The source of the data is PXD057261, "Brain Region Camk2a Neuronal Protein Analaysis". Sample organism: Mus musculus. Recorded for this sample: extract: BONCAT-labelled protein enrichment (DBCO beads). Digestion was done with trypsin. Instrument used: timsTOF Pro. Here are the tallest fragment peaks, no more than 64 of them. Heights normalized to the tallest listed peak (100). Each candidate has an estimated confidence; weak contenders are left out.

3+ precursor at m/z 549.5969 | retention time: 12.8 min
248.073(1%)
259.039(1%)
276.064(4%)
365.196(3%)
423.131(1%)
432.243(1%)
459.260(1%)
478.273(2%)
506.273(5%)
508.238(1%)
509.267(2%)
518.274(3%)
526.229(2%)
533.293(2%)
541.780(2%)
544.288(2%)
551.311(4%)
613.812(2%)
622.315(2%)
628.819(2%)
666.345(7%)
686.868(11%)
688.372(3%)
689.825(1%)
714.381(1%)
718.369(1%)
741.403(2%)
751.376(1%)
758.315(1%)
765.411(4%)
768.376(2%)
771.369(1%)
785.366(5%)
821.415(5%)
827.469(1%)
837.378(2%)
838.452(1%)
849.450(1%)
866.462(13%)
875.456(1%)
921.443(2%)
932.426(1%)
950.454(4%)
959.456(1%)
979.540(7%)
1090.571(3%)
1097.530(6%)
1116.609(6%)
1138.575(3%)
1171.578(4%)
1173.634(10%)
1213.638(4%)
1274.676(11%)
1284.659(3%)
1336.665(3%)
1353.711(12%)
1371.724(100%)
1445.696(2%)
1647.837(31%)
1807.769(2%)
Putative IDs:
  DC(cam)PTGHLTVDEFKK - 99%
Modifications: carbamidomethylation on C2
Calculated mass: 1645.7770 Da
Error: -4.9 ppm
Share of listed intensity explained: 58%
Protein: Hippocalcin-like protein 1 (Hpcal1, P62748)
Organism: Mus musculus
Neutral mass: 1645.769 Da
What each peak is:
* 1371.724 = y12
* 866.462 = y7
* 1353.711 = y12-H2O
* 1274.676 = y11
* 1173.634 = y10
* 979.540 = y8
* 666.345 = y5
* 1116.609 = y9
* 506.273 = internal PTGHL
* 551.311 = y4
* 765.411 = y6
* 276.064 = b2
* 248.073 = a2
* 849.450 = y7-NH3